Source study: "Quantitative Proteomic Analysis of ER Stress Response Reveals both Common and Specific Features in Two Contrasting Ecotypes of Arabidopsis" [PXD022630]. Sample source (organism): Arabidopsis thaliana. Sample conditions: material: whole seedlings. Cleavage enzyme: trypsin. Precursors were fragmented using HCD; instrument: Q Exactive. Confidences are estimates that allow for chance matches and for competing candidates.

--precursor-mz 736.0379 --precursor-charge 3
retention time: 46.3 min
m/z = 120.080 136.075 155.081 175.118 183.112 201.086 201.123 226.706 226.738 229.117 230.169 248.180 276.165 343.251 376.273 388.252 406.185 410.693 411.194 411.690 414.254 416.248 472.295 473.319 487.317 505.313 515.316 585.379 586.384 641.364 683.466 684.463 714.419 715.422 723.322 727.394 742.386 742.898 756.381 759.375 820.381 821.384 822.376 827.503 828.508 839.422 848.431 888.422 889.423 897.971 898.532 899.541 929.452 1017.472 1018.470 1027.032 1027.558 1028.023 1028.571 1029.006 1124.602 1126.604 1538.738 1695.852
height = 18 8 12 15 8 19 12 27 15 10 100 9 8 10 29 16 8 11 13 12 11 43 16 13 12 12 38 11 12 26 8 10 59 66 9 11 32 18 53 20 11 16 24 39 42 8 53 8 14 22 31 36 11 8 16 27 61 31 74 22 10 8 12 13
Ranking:
- [TMT6plex]-LELELAEVEMPGLM[Oxidation]AC[Carbamidomethyl]R: confident
Error: -5.8 ppm; Explained intensity: 26%; Bonds covered: 10 of 16; Precursor neutral mass: 2205.092 Da
Peak labels:
175.118	y1
230.169	tag ion
343.251	b1
406.185	y3
410.693	y7^2
472.295	b2
585.379	b3
714.419	b4
723.322	y6
756.381	y7-64
820.381	y7
827.503	b5
898.532	b6